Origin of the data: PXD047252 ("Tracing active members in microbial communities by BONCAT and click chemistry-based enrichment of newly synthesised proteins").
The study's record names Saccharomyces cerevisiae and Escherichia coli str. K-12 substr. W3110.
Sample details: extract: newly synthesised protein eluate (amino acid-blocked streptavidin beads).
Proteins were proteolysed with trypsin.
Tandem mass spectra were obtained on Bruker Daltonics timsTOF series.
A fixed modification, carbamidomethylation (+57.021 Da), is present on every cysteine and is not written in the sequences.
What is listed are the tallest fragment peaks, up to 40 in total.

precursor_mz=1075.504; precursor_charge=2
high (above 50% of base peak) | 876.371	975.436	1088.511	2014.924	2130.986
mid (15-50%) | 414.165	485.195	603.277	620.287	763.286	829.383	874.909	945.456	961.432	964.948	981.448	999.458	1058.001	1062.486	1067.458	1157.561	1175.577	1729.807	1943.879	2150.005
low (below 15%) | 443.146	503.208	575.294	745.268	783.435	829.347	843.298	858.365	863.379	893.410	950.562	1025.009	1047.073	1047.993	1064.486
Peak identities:
2014.924	b21-18
876.371	b9
975.436	b10
1088.511	b11
1943.879	b20-18
763.286	b8
2150.005	parent
1175.577	y12
620.287	y7
1062.486	y11
1157.561	y12-18
858.365	b9-18
745.268	b8-18
Shortlist:
* AEGDGEGFIVIDDLVDTGGTAV - tentative
Neutral mass: 2148.993 Da